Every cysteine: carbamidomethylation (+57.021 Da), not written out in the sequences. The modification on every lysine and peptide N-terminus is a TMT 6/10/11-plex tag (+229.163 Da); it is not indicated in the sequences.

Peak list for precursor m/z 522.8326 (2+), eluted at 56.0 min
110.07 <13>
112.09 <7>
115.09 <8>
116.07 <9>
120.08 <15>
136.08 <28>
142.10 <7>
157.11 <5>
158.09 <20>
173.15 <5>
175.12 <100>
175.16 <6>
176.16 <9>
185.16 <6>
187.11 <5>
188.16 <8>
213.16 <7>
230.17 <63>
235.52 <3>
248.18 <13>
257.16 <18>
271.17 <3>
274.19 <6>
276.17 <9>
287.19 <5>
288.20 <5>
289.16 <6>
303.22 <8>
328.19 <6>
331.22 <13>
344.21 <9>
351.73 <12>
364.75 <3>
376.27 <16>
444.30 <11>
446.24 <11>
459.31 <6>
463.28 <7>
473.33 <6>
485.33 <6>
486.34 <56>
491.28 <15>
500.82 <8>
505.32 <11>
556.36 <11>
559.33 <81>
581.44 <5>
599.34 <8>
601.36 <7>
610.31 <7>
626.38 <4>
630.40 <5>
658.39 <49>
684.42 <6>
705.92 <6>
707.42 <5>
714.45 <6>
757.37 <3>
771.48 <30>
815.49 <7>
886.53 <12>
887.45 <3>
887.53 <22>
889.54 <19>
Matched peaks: y1 at 175.12, y2 at 274.19, y4 at 486.34, y5 at 601.36, y6 at 714.45, b1 at 331.22, b2 at 444.30, b3 at 559.33, b4 at 658.39, b5 at 771.48, y1-H2O at 157.11, y1-NH3 at 158.09, y2-NH3 at 257.16, a1 at 303.22, a4 at 630.40, int(VI-CO) at 185.16, int(VI) at 213.16, int(IDV) at 328.19, immonium R-NH3 at 112.09, whole tag at 230.17
Putative peptide: TIDVIVR
ID confidence: 99%
Modified residues: only the fixed ones; Elemental formula: C44[13C]4H86N11[15N]O13; Theoretical neutral mass: 1043.6542 Da; Mass error: -3.4 ppm; Protein match: Microtubule-actin cross-linking factor 1, isoforms 1/2/3/4 (Macf1, Q9QXZ0); Protein positions: 1158-1164; Precursor neutral mass: 1043.651 Da; Order not fixed by the main ion series: none

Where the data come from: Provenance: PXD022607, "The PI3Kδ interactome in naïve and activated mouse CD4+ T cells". Biological source: Mus musculus. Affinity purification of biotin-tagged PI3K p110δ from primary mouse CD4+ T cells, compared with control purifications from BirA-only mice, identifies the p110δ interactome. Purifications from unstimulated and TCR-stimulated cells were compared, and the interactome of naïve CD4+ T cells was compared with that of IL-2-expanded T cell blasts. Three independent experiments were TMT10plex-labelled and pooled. Experimental condition: material: CD4+ T cell blasts; extract: streptavidin affinity purification; mixed: p110δ-AviTag vs control pull-down, unstimulated vs TCR-stimulated. Protease for the digest: trypsin. The instrument was Q Exactive Plus, and the fragmentation method was HCD.